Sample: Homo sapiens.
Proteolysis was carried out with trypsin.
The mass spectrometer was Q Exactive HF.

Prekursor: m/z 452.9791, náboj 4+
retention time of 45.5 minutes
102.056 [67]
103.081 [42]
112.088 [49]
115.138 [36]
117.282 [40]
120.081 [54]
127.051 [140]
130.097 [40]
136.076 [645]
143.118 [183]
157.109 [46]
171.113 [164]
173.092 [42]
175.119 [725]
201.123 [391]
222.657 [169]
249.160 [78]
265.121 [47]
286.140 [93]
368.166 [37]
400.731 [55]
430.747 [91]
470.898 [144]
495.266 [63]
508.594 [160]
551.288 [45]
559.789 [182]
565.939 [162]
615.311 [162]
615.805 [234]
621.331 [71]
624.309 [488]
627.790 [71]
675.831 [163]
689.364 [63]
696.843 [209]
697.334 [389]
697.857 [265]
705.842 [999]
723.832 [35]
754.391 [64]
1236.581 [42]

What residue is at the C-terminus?
Arginine (R)

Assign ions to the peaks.
175.119 is y1 +R; 222.657 is y3^2 +LR; 430.747 is y6^2 +MRE; 495.266 is y7^2 +E; 559.789 is y8^2 +E; 624.309 is y9^2 +E; 705.842 is y10^2 +Y; 470.898 is y10^3; 508.594 is y11^3 +L; 565.939 is y13^3 +GD; 171.113 is b2 +LG; 286.140 is b3 +D; 157.109 is y1-18; 551.288 is y8-17^2; 615.311 is y9-18^2; 615.805 is y9-17^2; 696.843 is y10-18^2; 697.334 is y10-17^2; 143.118 is a2; 102.056 is imm E; 112.088 is imm R-17; 136.076 is imm Y

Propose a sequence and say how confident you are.
LGDLYEEEMRELRR
Confidence: very strong

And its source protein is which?
Vimentin (VIM, P08670), residues 146 to 159.

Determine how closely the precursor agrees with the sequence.
The expected m/z is 452.9794, making the error -0.8 ppm.

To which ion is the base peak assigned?
m/z 705.842 corresponds to y10^2, i.e. the last 10 residues (YEEEMRELRR), charge 2+.

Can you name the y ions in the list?
y1, y3, y6, y7, y8, y9, y10, y11 and y13.